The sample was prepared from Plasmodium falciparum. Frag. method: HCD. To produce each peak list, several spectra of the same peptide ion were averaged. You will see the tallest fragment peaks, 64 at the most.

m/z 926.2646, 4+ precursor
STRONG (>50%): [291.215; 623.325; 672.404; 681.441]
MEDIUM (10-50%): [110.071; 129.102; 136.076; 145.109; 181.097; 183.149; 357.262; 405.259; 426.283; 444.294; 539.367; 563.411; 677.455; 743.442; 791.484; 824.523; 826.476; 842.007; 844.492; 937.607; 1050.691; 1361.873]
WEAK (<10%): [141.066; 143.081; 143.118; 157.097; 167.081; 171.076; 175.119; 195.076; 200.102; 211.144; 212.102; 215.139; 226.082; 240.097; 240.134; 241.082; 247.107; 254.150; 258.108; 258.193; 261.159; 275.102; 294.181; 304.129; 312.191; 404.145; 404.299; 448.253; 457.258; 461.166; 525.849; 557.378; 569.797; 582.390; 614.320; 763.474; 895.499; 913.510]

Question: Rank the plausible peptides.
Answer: (itraq4)-LVSIDATSENALAQEYGITGYPTLILFNK(itraq4)K(itraq4) [confident, 99%]

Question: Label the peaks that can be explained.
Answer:
136.076 → Imm-Y
145.109 → cleaved tag
200.102 → int. AQ
215.139 → int. IT
240.097 → int. QE-H2O
258.108 → int. QE
258.193 → b1
261.159 → int. LF
291.215 → y1
294.181 → int. PTL-H2O
312.191 → int. PTL
357.262 → b2
426.283 → b3-H2O
444.294 → b3
525.849 → y6 2+
539.367 → b4-H2O
557.378 → b4
563.411 → y2
582.390 → y7 2+
672.404 → b5
677.455 → y3
681.441 → y9 2+
743.442 → b6
791.484 → y11 2+
824.523 → y4
826.476 → b7-H2O
842.007 → y12 2+
844.492 → b7
913.510 → b8-H2O
937.607 → y5
1050.691 → y6
1361.873 → y9

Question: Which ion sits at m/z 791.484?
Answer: What appears at m/z 791.484 is y11 2+, namely the last 11 residues (GYPTLILFNKK), charge 2+.

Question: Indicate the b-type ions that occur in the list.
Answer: b1, b2, b3, b4, b5, b6 and b7.